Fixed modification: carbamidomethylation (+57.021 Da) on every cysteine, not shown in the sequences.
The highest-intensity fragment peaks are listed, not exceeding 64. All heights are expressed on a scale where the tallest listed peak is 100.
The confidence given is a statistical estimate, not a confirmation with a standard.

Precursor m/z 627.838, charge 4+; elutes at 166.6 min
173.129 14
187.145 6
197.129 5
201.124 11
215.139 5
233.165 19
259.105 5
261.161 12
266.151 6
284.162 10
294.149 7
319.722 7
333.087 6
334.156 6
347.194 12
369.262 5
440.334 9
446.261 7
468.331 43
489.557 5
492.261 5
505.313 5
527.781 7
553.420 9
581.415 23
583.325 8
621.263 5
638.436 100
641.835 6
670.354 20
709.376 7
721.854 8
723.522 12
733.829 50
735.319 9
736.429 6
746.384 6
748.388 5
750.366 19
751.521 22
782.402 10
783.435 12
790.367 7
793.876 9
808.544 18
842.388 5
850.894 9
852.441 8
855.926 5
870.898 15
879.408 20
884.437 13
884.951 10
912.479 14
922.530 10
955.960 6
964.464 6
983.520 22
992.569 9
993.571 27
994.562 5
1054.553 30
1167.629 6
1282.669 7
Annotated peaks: y3+ +AQ[+0.9840]K (347.194), y4+ +V (446.261), y5+ +H (583.325), y6+ +S (670.354), y7+ +L (783.435), y8+ +E (912.479), y9+ +A (983.520), y9++ (492.261), y10+ +A (1054.553), y10++ (527.781), y11+ +I (1167.629), y12+ +D (1282.669), y12++ (641.835), y13++ +C (721.854), y14++ +G (750.366), y15++ +S (793.876), y16++ +N (850.894), y17++ +G (879.408), y19++ +GL (964.464), b3+ +RVL (369.262), b4+ +V (468.331), b5+ +I (581.415), b6+ +G (638.436), b6++ (319.722), b7+ +L (751.521), b8+ +G (808.544), b10++ +NS (505.313), y16-NH3++ (842.388), y17-NH3++ (870.898), y19-NH3++ (955.960), a4+ (440.334), a5+ (553.420), a7+ (723.522), int(LS-CO) (173.129), int(LS) (201.124), int(GNS) (259.105), int(GCD) (333.087)
Match: RVLVIGLGNSGCDIAAELSHVAQ[+0.9840]K
Conf.: 0.98
Bonds covered: 19 of 23; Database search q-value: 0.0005; Protein: Flavin-containing monooxygenase 3 (Fmo3, P97501); Protein's organism: Mus musculus; Measured neutral mass: 2507.323 Da; Residues the ladder does not order: R1-L3, A22-K24

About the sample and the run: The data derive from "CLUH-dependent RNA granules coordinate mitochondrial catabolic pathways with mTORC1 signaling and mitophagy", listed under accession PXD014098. Sampled organism(s): Mus musculus. Recorded for this sample: material: primary hepatocytes; genotype: liver-specific Cluh knockout. Digestion: trypsin. For these measurements the instrument was Q Exactive and fragmentation was done by HCD.